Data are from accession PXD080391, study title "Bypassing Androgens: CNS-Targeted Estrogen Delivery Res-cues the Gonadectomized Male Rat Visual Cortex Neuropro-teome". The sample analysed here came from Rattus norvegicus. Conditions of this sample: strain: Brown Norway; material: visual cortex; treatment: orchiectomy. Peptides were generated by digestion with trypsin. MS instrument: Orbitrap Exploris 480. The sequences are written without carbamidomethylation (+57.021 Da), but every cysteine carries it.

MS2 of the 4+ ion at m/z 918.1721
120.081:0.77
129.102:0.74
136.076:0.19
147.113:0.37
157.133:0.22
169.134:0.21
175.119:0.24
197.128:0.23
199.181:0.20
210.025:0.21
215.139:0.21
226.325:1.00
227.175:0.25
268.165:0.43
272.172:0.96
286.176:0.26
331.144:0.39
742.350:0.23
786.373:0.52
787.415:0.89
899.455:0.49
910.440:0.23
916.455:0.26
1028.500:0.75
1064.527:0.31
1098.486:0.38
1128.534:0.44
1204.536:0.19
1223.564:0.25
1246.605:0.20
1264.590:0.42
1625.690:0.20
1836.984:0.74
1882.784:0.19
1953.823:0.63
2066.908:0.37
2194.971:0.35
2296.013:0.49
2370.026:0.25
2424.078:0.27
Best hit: QRETEAALEFAQTQLAEQGEESRECLTEMER
Assignment confidence: highly likely, 90%
Chemical formula: C149H241N45O59S2 | Share of listed intensity explained: 34% | Backbone bonds with an ion: 11 of 30 | Source protein: BWK-1 (Gid8, A0A8I6AEK9) | Protein positions: 115-145 | Order not shown by the fragments: Q1-A7, F10-A11, E17-Q18, G19-E30
Fragment annotation:
m/z 120.081: imm F
m/z 175.119: y1
m/z 786.373: b7
m/z 899.455: b8
m/z 1028.500: b9
m/z 1246.605: b11
m/z 1625.690: y13
m/z 1882.784: y15
m/z 1953.823: y16
m/z 2066.908: y17
m/z 2194.971: y18
m/z 2296.013: y19
m/z 2424.078: y20
Likely interfering peptide: AYHEQLSVAEITNACFEPANQMVK [z=3] - y1 147.113, b6 742.350, y7 787.415, y8 916.455, b10 1128.534